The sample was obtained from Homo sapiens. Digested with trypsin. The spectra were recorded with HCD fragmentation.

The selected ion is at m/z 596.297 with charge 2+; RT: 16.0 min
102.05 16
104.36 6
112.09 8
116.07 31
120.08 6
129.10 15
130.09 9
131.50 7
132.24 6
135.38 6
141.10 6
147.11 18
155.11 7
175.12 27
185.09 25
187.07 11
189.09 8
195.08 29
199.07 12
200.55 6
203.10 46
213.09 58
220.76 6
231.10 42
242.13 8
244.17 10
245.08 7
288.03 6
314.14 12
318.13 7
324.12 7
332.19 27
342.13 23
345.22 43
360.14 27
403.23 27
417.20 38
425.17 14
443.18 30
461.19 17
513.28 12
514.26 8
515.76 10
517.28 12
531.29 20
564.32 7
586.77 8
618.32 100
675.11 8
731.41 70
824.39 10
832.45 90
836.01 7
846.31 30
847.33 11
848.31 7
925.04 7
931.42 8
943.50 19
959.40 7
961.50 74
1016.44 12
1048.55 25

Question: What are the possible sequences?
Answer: TQ[Deamidated]ETLSQAGQK
Confidence in the match: 0.99
Competing matches: none close

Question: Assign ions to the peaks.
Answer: 147.11 y1; 332.19 y3; 403.23 y4; 531.29 y5; 618.32 y6; 731.41 y7; 832.45 y8; 961.50 y9; 231.10 b2; 360.14 b3; 461.19 b4; 129.10 y1-H2O; 130.09 y1-NH3; 514.26 y5-NH3; 213.09 b2-H2O; 342.13 b3-H2O; 443.18 b4-H2O; 203.10 a2; 102.05 E immonium

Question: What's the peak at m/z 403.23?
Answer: m/z 403.23, ion y4, the last 4 residues (AGQK), charge 1+.